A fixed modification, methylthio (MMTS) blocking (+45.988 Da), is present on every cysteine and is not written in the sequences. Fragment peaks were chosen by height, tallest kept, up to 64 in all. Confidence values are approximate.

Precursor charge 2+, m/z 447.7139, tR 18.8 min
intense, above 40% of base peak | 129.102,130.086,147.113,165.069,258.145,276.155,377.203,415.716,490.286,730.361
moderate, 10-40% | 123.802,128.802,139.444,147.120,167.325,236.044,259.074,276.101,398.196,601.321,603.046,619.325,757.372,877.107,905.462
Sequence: M[Oxidation]QELTEK, probability 99%
Elemental formula: C36H63N9O15S
Calculated monoisotopic mass: 893.4164 Da
Bonds covered: 5 of 6
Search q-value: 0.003
From protein: Phosducin domain-containing protein (AXG93_2789s1220, A0A176W9W9)
Location: 87-93
Taxon: Marchantia polymorpha
Neutral mass: 893.413 Da
Order taken from the database: M1-Q2
Assigned peaks:
mz,ion
129.102,y1-H2O
130.086,y1-NH3
147.113,y1
258.145,y2-H2O
259.074,b2-NH3
276.101,b2
276.155,y2
377.203,y3
415.716,prec-CH4SO²⁺
490.286,y4
601.321,y5-H2O
619.325,y5
730.361,y6-NH3

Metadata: Sample species: Marchantia polymorpha. The proteins underwent trypsin digestion. The measurements used Orbitrap Exploris 480 as the mass spectrometer and HCD for fragmentation.